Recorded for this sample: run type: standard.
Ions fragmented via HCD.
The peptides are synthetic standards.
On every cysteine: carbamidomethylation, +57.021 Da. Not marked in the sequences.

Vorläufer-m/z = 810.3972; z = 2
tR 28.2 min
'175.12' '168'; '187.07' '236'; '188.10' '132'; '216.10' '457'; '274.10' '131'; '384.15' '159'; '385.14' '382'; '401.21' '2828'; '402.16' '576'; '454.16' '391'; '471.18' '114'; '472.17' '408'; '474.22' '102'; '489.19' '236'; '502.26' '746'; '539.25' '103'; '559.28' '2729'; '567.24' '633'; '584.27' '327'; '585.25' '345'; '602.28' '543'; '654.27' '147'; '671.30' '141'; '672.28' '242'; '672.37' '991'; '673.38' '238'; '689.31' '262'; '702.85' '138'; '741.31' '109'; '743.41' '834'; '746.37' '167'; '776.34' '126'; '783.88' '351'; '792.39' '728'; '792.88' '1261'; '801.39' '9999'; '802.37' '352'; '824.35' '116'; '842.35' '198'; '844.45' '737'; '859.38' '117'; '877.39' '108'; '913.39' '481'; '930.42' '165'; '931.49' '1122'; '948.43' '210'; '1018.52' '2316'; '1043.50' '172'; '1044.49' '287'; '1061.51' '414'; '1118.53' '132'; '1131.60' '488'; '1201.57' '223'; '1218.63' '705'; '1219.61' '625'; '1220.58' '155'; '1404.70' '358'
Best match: QSGESLSSTALGTPER (confident, 99%)
Modified residues: none | Chemical formula: C65H110N20O28 | Theoretical neutral mass: 1618.7798 Da | Precursor mass error: +0.0 ppm | Share of listed intensity explained: 83% | Backbone bonds with an ion: 13 of 15
Interpreted peaks: y1 (175.12); internal GE (187.07); a2 (188.10); b2 (216.10); internal SGE (274.10); b4-18 (384.15); b4-17 (385.14); y3 (401.21); b4 (402.16); b5-18 (471.18); b5-17 (472.17); b5 (489.19); y4 (502.26); y5 (559.28); b6-18 (584.27); b6-17 (585.25); b6 (602.28); b7-18 (671.30); y6 (672.37); b7 (689.31); y14^2 (702.85); y7 (743.41); y15^2 (746.37); b8 (776.34); parent-18^2 (801.39); y8 (844.45); b9-18 (859.38); b9 (877.39); b10-18 (930.42); y9 (931.49); b10 (948.43); y10 (1018.52); b11-18 (1043.50); b11-17 (1044.49); b11 (1061.51); b12 (1118.53); y11 (1131.60); b13-18 (1201.57); y12 (1218.63); y14 (1404.70)